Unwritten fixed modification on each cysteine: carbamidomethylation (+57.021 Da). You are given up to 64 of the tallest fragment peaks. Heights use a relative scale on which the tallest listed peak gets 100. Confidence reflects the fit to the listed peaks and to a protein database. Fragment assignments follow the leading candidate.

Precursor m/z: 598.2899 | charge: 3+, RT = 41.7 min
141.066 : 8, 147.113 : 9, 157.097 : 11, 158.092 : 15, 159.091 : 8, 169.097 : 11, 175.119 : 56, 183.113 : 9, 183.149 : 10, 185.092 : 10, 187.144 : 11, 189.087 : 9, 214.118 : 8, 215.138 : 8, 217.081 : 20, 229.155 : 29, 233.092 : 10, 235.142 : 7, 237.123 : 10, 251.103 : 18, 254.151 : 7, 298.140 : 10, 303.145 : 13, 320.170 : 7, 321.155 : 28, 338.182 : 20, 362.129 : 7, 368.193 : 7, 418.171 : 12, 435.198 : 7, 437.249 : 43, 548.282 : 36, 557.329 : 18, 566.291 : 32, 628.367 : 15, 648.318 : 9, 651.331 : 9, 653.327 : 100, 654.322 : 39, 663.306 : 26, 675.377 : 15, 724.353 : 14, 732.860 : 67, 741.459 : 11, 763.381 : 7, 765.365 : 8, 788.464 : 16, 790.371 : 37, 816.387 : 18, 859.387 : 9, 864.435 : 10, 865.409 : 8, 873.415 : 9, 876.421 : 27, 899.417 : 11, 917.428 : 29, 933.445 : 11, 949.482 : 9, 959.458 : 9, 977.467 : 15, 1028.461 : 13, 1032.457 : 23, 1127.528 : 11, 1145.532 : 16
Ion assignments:
653.327 → y5
732.860 → y11++
175.119 → y1
437.249 → y3
790.371 → y12++
548.282 → y4-H2O
566.291 → y4
917.428 → y7
321.155 → y2-NH3
876.421 → b8
1032.457 → y8
338.182 → y2
217.081 → int. DT
816.387 → y6
251.103 → int. YS
1145.532 → y9
977.467 → b9
158.092 → y1-NH3
724.353 → y11-NH3++
157.097 → int. GV
1127.528 → y9-H2O
899.417 → y7-H2O
233.092 → int. YS-H2O
959.458 → b9-H2O
189.087 → int. DT-CO
651.331 → y10++
859.387 → b8-NH3
214.118 → b3
435.198 → int. DYR
320.170 → y2-H2O
Match: GGVDYRLDTYSEVYR - almost certain
Monoisotopic mass: 1791.8428 Da; Precursor error: +2.8 ppm; Neutral mass: 1791.848 Da; Order taken from the database: G1-V3

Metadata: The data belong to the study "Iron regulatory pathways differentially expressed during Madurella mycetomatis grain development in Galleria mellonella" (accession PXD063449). Sample species: Madurella mycetomatis. Madurella mycetomatis grain formation was studied in a Galleria mellonella larval infection model by transcriptomics. Experimental condition: strain: MM55; material: mycelia; treatment: iron limitation; time: 7 days; medium: iron-deplete yeast nitrogen base with glucose and glutamine, pH 6.5; extract: SDS lysate, FASP tryptic digest. For digestion, trypsin was used. MS2 spectra: HCD, acquired on Q Exactive.